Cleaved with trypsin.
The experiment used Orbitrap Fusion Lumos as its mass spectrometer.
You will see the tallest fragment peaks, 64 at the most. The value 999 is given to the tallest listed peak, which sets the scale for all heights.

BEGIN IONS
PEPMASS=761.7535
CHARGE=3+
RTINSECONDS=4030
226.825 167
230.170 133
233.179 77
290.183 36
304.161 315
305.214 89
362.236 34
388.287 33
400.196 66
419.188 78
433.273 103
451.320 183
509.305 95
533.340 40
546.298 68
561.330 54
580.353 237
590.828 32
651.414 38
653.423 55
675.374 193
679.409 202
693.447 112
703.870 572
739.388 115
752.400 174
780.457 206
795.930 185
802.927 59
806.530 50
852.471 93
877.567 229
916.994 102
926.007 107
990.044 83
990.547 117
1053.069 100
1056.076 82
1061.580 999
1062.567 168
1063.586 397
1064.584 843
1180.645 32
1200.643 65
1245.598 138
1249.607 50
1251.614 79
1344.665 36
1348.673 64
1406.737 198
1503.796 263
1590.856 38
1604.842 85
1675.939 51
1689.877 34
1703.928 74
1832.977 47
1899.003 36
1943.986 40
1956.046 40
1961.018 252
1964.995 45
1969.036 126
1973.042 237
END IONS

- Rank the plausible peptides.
  [TMTpro]-GFAVTPPELTK[TMTpro]DDER
Chance of being right: 99%
Other contenders: -

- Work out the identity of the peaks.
  703.870 [y9^2], 304.161 [y2], 1503.796 [y10], 780.457 [b5], 679.409 [b4], 1406.737 [y9], 752.400 [y10^2], 990.547 [b13^2], 509.305 [b2], 305.214 [tag ion], 1604.842 [y11], 419.188 [y3], 1703.928 [y12], 802.927 [y11^2], 651.414 [a4], 362.236 [b1], 1180.645 [y7], 590.828 [y7^2]
Another precursor seems to contribute: [TMTpro]-QGANPYRVTDALIEK[TMTpro], charge 3, m/z 761.77; its peaks: 451.320 [y1], 561.330 [b3], 675.374 [b4], 693.447 [y3], 806.530 [y4], 877.567 [y5], 1590.856 [b12], 1832.977 [b14]